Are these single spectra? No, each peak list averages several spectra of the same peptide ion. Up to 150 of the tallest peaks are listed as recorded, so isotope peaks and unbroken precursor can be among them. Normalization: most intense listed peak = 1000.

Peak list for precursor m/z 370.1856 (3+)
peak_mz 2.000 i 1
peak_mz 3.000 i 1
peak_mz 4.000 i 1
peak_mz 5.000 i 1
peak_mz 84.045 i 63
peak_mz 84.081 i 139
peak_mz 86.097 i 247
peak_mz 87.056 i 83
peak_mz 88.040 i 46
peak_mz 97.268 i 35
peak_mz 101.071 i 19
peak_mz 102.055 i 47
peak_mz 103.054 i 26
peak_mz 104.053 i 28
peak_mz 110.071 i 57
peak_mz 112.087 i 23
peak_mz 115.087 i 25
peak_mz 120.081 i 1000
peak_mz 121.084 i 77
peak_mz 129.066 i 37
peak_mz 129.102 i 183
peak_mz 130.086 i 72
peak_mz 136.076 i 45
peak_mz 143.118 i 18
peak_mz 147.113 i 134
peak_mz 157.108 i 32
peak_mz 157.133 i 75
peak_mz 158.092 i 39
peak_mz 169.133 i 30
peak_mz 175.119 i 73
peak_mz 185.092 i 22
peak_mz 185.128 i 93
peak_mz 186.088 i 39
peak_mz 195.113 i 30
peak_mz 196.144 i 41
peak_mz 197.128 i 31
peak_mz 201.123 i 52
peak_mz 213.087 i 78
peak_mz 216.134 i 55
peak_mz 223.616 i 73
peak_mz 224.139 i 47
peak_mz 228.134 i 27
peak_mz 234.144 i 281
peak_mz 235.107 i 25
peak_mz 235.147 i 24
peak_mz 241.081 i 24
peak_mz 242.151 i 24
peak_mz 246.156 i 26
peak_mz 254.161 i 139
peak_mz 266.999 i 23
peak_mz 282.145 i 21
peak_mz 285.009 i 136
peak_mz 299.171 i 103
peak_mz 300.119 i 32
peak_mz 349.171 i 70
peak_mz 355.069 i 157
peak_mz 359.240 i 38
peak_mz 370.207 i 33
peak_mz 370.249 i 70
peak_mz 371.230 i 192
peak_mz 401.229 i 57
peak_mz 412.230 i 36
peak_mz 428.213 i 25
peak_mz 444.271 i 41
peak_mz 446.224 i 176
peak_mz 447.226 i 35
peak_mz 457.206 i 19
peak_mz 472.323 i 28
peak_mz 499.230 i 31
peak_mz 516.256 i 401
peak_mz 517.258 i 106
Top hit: RPFDFPDSK
ID confidence: 99%
Mods: none; Calculated mass: 1107.5349 Da; Matched intensity: 58%; Bonds covered: 7 of 8; From protein: Penicillin-binding protein 1B (mrcB, P02919); Protein positions: 157-165; Organism: Escherichia coli; Order not fixed by the main ion series: R1-P2
Ions assigned: y1 147.113, y2 234.144, y3 349.171, y4 446.224, y4 2+ 223.616, b2 254.161, b3 401.229, b4 516.256, y1-H2O 129.102, y1-NH3 130.086, y2-H2O 216.134, y4-H2O 428.213, b4-NH3 499.230, int PD-CO 185.092, int PD 213.087, int PDS 300.119, Imm-K-NH3 84.081, Imm-D 88.040, Imm-R-NH3 112.087, Imm-F 120.081, Imm-F iso1 121.084, y2 iso1 235.147, y4 iso1 447.226, b4 iso1 517.258

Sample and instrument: The sample was prepared from Escherichia coli. Precursors were fragmented using HCD.